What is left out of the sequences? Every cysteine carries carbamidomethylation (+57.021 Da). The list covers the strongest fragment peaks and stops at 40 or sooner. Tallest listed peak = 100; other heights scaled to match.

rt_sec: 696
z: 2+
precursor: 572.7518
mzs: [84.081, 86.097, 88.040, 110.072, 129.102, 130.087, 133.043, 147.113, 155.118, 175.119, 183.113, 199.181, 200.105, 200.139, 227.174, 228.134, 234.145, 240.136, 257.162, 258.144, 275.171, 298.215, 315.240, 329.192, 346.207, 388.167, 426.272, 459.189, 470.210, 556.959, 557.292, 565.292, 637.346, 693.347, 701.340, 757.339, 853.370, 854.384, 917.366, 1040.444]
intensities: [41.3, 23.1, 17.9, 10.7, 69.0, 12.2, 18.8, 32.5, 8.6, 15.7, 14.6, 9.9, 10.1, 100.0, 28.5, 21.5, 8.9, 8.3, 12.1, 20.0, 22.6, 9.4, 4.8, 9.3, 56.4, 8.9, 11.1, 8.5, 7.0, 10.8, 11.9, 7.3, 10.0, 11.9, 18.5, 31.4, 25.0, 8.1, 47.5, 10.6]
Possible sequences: {"NLCSTM[Oxidation]TSSK": "probable"}
Modified residues: oxidation on M6 | Theoretical neutral mass: 1143.4900 Da | Error: -0.8 ppm | Share of listed intensity explained: 55% | Bond coverage: 4 of 9 | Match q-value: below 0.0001 | Neutral mass: 1143.489 Da
Fragment ions: 84.081 [immonium K-17], 86.097 [immonium L/I], 129.102 [y1-18], 130.087 [y1-17], 133.043 [immonium C(cam)], 147.113 [y1], 200.139 [a2], 228.134 [b2], 234.145 [y2], 388.167 [b3], 459.189 [y8^2], 757.339 [y7], 853.370 [y8-64], 917.366 [y8]

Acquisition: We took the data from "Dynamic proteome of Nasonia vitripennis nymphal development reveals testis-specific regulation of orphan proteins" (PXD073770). Derived from Nasonia vitripennis. Enzyme: trypsin. The mass spectrometer was Q Exactive HF.